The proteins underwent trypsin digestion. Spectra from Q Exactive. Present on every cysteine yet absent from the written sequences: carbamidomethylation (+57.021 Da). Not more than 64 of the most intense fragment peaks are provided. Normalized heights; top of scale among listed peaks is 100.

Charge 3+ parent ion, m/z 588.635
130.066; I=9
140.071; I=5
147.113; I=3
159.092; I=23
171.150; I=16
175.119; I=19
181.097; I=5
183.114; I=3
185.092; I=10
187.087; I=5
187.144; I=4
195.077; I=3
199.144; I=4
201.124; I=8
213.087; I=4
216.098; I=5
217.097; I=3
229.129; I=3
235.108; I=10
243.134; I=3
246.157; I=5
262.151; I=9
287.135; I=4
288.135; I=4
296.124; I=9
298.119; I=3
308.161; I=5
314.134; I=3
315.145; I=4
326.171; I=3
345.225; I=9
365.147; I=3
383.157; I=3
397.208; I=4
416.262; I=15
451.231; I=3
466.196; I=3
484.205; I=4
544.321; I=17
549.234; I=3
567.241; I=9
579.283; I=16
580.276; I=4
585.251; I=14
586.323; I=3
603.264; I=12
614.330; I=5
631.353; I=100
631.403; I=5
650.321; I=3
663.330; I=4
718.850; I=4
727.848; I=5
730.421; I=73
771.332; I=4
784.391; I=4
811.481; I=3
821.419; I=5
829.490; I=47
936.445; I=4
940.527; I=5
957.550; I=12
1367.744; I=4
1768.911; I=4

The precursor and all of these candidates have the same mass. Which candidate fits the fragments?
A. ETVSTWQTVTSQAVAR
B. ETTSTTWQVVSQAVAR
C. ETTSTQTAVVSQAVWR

B, i.e. ETTSTTWQVVSQAVAR. The number of matched b and y ions is 6 for A, 9 for B and 1 for C.

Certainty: 99%
Ion assignments: 159.092 (imm W) | 175.119 (y1) | 213.087 (b2-H2O) | 216.098 (int. SQ) | 229.129 (y2-NH3) | 246.157 (y2) | 287.135 (int. SQA) | 288.135 (int. TW) | 314.134 (b3-H2O) | 315.145 (int. WQ) | 345.225 (y3) | 416.262 (y4) | 544.321 (y5) | 603.264 (b6-H2O) | 614.330 (y6-NH3) | 631.353 (y6) | 730.421 (y7) | 811.481 (y8-H2O) | 829.490 (y8) | 940.527 (y9-NH3) | 957.550 (y9)
Likely interfering peptide: VVIEFNKDQLEEFR (3+, m/z 589.31): 199.144 (b2) | 451.231 (y3) | 580.276 (y4) | 821.419 (y6) | 936.445 (y7)